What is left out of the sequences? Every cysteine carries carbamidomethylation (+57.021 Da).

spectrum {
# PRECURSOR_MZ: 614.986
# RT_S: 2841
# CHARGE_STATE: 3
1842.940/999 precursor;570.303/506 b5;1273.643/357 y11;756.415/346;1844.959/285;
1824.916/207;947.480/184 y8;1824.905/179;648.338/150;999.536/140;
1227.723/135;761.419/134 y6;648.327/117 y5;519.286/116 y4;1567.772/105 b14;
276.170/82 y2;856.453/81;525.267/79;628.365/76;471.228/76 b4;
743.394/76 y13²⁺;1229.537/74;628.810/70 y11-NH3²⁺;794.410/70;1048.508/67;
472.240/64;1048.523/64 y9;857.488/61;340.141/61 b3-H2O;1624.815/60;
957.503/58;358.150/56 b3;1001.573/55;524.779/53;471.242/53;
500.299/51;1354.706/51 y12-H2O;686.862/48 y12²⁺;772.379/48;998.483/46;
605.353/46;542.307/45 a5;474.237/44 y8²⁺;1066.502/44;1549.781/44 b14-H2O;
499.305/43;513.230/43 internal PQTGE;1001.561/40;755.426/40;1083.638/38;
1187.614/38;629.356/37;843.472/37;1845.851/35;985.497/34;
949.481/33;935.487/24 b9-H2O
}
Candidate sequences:
1) HGYLVPQTGELEKDTR [0.99]
PTMs: none | Matched intensity: 53% | Order taken from the database: H1-Y3, P6-Q7, G9-E10, K13-D14, T15-R16

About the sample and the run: Proteins were digested with trypsin. Which instrument? timsTOF HT.